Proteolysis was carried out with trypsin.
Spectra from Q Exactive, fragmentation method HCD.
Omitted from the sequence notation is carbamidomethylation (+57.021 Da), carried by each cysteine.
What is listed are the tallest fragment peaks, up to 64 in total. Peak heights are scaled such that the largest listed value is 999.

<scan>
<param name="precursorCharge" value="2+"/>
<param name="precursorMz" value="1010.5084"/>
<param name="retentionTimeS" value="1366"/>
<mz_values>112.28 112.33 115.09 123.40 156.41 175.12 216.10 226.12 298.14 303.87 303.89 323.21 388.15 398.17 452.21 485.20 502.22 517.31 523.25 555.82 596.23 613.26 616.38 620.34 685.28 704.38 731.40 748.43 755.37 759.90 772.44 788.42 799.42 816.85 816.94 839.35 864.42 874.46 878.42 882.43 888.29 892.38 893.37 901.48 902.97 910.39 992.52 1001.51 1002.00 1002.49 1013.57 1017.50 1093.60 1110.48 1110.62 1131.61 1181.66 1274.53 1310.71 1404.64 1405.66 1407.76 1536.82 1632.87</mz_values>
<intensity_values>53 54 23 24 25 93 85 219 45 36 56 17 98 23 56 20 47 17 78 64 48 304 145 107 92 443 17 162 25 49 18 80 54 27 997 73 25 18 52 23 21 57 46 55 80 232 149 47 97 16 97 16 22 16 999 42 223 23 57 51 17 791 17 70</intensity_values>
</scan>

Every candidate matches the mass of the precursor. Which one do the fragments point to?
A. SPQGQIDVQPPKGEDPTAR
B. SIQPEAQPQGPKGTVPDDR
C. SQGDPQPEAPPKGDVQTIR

(C)
Matched b and y ions per candidate: 1 for A, 3 for B and 23 for C.

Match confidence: 0.99
Peak identities:
175.12: y1
216.10: b2
226.12: int PQ
298.14: int PEA
323.21: int PPK
388.15: b4
398.17: int QGDP
452.21: int PQPE
485.20: b5
517.31: y4
523.25: int PQPEA
555.82: y10++
596.23: b6-NH3
613.26: b6
616.38: y5
620.34: int PEAPPK
704.38: y13++
731.40: y6
759.90: y14-NH3++
788.42: y7
816.94: y15++
839.35: b8
874.46: y16++
892.38: b9-H2O
893.37: b9-NH3
902.97: y17++
910.39: b9
1001.51: parent-H2O++
1002.00: parent-NH3++
1013.57: y9
1093.60: y10-NH3
1110.62: y10
1181.66: y11
1310.71: y12
1404.64: b14
1407.76: y13
1632.87: y15